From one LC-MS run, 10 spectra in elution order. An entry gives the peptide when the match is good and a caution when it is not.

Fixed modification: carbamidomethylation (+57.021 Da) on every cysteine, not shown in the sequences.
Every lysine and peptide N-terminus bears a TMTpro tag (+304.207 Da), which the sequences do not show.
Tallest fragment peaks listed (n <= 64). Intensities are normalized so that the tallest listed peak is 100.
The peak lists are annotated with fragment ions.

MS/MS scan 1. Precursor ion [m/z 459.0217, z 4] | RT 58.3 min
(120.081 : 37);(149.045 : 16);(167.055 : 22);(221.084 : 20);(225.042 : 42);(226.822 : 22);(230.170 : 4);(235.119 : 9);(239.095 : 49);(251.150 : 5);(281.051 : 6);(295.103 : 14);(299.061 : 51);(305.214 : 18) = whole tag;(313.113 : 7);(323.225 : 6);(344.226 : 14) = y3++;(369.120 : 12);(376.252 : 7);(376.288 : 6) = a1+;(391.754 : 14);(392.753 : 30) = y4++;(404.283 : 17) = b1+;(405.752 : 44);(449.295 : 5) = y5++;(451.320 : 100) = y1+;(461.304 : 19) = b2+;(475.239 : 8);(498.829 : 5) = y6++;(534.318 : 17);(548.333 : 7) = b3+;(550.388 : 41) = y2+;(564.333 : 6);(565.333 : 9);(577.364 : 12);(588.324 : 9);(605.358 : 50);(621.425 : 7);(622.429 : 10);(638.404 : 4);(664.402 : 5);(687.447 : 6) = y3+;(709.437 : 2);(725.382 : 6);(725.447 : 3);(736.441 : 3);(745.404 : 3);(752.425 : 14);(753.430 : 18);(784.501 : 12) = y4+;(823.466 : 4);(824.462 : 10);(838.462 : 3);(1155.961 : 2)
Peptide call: VGSCGAVLPHVK picked at isotope +1
Certainty: secure
Close rivals: nothing close

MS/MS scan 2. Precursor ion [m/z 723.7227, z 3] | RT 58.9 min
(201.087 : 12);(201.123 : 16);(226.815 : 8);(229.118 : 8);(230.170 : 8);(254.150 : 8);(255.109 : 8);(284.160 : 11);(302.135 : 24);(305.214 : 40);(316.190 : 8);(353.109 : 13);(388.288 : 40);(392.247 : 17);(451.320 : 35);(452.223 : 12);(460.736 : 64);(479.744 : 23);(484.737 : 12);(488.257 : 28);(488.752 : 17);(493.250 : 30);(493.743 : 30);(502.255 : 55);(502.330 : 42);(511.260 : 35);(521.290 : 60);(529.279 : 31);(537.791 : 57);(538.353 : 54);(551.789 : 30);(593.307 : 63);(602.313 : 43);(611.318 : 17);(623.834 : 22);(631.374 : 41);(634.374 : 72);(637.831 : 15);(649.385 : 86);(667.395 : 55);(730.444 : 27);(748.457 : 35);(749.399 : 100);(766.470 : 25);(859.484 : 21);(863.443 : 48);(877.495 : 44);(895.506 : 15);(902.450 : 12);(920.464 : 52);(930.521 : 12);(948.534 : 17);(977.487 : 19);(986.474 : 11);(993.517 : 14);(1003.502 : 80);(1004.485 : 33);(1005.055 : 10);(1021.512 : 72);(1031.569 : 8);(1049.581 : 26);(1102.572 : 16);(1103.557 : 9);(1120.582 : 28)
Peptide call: unidentified

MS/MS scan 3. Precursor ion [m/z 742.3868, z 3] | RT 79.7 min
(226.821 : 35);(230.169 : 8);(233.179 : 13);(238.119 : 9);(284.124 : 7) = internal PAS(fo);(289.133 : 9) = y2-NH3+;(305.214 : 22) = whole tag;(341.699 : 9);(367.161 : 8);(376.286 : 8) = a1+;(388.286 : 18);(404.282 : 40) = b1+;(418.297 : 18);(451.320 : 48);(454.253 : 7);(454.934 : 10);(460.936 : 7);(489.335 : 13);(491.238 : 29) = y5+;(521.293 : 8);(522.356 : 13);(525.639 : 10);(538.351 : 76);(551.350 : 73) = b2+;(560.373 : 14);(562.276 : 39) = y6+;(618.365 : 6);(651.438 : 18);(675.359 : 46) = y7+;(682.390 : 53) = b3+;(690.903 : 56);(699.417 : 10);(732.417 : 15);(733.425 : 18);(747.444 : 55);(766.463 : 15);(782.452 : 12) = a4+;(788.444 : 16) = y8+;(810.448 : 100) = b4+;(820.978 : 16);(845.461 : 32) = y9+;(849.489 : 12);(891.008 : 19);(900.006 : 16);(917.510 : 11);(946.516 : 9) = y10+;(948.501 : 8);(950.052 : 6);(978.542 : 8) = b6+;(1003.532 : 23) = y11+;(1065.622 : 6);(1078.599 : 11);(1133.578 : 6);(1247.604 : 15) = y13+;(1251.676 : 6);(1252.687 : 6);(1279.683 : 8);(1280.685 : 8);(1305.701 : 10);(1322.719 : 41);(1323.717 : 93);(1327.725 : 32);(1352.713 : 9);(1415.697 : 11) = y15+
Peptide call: VFMQPAS(fo)EGTGIIAGGAMR
Certainty: probable
Close rivals: nothing close

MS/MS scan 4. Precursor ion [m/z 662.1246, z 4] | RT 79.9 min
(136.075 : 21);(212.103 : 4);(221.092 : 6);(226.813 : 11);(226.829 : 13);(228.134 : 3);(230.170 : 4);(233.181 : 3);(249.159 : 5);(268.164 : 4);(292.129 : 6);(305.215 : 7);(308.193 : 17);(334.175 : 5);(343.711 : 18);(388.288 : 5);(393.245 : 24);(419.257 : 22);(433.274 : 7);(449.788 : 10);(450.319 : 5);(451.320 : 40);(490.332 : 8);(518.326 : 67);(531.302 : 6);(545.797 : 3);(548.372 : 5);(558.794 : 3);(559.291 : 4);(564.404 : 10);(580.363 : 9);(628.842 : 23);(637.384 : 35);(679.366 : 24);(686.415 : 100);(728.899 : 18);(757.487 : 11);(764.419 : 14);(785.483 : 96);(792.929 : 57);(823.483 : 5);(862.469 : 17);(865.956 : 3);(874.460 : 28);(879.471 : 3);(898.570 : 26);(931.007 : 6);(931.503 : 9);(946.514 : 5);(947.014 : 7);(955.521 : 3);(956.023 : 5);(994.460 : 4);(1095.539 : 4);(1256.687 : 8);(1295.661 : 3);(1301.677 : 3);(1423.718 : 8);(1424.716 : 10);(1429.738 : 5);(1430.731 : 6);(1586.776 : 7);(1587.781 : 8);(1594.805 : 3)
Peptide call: not identified

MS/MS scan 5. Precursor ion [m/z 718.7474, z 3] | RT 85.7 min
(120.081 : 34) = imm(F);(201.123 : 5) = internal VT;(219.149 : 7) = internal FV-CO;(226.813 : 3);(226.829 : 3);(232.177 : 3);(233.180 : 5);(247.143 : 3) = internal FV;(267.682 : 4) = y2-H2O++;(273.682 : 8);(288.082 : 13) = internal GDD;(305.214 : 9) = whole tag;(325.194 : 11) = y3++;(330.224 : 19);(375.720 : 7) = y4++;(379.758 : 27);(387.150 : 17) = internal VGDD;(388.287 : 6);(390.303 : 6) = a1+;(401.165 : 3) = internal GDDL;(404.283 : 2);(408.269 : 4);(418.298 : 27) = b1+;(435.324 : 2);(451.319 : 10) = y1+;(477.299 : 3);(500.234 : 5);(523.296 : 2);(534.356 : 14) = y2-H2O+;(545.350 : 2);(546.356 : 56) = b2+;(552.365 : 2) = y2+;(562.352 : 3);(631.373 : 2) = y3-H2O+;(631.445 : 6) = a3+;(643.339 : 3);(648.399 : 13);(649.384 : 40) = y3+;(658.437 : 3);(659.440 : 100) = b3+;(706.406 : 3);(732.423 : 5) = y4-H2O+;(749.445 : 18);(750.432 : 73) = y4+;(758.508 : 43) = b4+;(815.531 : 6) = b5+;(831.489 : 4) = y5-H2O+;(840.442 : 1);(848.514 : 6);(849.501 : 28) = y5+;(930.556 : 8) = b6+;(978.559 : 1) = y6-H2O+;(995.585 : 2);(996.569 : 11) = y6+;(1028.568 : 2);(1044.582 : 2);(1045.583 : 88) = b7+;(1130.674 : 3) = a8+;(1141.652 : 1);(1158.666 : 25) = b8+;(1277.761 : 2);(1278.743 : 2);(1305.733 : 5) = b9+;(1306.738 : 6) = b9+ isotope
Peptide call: IQLVGDDLFVTN(-nh3)TK
Certainty: favoured
Close rivals: nothing close

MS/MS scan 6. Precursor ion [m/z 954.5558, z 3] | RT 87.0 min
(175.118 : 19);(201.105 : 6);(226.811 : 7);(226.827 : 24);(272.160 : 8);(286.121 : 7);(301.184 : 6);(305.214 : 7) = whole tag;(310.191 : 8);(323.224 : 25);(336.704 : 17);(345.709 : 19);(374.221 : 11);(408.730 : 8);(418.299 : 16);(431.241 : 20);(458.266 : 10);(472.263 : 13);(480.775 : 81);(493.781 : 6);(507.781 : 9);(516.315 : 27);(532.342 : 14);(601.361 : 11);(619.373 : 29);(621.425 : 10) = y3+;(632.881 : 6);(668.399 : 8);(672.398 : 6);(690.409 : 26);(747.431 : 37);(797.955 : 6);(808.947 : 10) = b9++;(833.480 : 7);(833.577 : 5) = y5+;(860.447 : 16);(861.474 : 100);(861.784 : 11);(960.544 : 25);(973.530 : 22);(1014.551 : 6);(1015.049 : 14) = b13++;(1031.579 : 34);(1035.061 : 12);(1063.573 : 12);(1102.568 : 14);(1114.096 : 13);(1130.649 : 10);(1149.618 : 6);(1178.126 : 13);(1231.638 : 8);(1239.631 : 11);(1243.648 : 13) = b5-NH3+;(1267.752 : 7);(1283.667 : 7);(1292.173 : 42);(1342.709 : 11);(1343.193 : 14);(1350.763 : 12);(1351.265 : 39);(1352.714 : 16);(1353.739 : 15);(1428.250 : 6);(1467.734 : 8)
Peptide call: WKEGEATLAPSLDLVGKI with a sodium ion in place of a proton (+21.982 Da); the site is not settled
Certainty: uncertain
Close rivals: nothing close

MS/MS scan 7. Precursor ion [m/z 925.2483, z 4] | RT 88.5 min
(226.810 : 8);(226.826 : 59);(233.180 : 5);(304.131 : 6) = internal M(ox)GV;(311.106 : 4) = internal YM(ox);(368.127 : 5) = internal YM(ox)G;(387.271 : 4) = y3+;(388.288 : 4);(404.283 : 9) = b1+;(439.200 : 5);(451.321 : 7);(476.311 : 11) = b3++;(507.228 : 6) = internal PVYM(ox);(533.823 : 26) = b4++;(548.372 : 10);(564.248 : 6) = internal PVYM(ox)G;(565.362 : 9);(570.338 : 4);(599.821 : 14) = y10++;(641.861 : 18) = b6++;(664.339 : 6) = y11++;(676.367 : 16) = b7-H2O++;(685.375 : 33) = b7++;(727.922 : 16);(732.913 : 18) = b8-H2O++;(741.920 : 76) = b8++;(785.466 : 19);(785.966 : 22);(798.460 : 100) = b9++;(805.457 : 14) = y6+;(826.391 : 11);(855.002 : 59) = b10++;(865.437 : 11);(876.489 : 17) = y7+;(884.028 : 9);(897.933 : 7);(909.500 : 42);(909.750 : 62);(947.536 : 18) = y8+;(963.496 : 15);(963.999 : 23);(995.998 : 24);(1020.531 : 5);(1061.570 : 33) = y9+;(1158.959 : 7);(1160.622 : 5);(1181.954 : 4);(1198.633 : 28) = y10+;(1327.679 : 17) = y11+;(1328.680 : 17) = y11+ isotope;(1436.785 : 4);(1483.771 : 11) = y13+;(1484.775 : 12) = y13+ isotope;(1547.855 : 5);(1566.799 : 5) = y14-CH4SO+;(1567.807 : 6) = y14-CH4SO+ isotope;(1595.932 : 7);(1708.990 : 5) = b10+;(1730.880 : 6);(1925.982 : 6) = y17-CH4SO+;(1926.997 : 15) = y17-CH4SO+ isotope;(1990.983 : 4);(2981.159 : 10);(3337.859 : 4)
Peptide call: VKDDSESLLLPVYM(ox)GVEHNAASW(diox)LVLR
Certainty: favoured
Close rivals: VKDDSESLLLP(ox)VYMGVEHNAASW(diox)LVLR - outside chance

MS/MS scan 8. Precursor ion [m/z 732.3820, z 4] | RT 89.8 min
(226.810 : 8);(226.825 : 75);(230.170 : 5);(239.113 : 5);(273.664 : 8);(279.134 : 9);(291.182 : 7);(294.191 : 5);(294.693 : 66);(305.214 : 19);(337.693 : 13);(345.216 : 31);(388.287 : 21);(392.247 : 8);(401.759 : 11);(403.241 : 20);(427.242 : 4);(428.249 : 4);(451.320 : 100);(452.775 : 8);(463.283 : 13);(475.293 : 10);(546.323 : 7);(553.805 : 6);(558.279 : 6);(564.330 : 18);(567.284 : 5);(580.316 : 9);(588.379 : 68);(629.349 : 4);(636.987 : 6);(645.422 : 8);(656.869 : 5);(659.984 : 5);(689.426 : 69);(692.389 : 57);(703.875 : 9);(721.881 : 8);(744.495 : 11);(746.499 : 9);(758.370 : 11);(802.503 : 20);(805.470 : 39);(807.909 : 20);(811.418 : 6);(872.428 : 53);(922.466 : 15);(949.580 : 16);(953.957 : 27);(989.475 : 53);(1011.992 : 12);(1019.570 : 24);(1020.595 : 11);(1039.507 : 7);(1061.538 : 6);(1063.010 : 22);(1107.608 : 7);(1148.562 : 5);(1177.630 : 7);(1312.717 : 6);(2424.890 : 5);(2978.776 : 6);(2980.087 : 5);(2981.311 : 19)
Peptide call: unknown

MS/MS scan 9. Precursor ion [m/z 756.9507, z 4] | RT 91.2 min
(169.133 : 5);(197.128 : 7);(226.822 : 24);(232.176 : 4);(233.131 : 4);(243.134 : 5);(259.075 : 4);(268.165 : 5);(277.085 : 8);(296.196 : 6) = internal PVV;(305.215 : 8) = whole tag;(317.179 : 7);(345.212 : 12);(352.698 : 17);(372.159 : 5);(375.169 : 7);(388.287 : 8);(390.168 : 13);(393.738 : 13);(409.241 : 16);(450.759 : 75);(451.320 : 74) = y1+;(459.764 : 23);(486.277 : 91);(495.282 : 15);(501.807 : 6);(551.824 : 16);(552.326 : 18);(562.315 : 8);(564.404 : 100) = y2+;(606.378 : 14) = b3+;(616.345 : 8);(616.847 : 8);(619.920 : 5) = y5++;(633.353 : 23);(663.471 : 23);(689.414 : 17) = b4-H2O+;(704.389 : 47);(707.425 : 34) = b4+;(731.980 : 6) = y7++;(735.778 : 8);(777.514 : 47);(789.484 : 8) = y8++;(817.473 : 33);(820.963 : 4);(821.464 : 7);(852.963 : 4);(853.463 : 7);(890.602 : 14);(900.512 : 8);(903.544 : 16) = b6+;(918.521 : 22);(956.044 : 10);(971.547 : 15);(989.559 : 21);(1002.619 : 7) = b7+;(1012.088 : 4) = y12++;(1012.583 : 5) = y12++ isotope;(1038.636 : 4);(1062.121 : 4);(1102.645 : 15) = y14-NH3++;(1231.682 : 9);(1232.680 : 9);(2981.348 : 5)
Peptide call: STLTPVVISNMDE(-h2o)IKELIK
Certainty: favoured
Close rivals: STLTPVVISNMD(-h2o)EIKELIK - outside chance

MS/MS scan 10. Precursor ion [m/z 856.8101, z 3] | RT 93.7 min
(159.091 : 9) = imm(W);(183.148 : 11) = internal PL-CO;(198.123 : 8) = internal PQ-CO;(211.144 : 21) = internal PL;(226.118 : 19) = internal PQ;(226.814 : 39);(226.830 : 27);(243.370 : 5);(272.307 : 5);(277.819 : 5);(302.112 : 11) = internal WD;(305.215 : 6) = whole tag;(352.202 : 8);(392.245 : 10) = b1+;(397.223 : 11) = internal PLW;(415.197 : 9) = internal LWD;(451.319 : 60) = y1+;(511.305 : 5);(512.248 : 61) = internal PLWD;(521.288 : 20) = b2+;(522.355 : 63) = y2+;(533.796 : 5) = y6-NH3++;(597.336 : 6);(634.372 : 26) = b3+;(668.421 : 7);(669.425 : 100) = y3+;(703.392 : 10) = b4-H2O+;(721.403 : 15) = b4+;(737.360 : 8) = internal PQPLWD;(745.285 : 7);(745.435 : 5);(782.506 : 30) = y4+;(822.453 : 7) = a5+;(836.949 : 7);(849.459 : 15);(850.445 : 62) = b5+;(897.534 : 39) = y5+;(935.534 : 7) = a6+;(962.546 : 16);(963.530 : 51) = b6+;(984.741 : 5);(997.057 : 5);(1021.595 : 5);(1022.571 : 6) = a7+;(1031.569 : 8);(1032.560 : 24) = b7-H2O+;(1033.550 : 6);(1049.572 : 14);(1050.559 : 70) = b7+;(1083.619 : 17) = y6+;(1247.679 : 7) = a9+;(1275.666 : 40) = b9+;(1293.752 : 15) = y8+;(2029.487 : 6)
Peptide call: SELSQ(deam)LSPQPLWDIFAK
Certainty: probable
Close rivals: SELSQLSPQ(deam)PLWDIFAK - outside chance

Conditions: Proteins were subjected to digestion with trypsin. MS instrument: Orbitrap Fusion Lumos.